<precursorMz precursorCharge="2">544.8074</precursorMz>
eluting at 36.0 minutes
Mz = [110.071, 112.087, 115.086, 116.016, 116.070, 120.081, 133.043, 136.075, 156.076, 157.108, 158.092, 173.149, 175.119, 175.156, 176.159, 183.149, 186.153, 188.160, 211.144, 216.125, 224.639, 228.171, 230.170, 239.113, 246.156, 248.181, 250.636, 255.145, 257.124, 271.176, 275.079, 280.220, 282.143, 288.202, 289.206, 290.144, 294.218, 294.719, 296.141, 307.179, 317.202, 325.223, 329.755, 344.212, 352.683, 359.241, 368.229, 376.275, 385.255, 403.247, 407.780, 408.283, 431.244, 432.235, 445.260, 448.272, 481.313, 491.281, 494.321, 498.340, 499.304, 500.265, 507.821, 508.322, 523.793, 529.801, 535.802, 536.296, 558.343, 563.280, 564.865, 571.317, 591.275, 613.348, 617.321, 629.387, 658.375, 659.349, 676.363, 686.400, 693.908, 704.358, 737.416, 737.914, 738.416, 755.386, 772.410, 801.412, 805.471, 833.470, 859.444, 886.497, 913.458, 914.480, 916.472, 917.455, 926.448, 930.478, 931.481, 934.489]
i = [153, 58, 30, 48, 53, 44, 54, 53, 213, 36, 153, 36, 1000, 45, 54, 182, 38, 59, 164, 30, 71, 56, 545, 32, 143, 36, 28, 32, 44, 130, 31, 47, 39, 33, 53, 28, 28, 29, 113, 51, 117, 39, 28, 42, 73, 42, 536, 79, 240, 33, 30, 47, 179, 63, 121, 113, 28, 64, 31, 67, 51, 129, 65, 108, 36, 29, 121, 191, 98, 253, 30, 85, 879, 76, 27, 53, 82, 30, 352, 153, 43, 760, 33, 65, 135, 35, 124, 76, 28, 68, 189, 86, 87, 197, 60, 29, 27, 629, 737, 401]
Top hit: [+229.1629]-SNC[+57.0215]LPLR
Assignment confidence: firm
Next best: none in contention
PTMs: a TMT 6/10/11-plex tag on the N-terminus and carbamidomethylation on C3
Molecular formula: C43[13C]4H82N13[15N]O13S
Matched intensity: 51%
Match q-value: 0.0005
Assigned peaks: y1 at 175.119, y2 at 288.202, y3 at 385.255, y4 at 498.340, y5 at 658.375, y6 at 772.410, b1 at 317.202, b2 at 431.244, b3 at 591.275, b4 at 704.358, b5 at 801.412, y1-H2O at 157.108, y1-NH3 at 158.092, y2-NH3 at 271.176, y3-NH3 at 368.229, y4-NH3 at 481.313, y6-NH3 at 755.386, a1 at 289.206, a2 at 403.247, a3 at 563.280, a4 at 676.363, precursor-H2O(2+) at 535.802, precursor-NH3(2+) at 536.296, int LP-CO at 183.149, int LP at 211.144, int NC[+57.0215] at 275.079, Imm-R-NH3 at 112.087, Imm-C(cam) at 133.043, cleaved tag at 230.170

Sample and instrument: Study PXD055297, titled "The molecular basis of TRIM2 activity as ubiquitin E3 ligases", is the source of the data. Species in the dataset: Homo sapiens and Mus musculus. The proteins underwent trypsin digestion. Fragmented using HCD.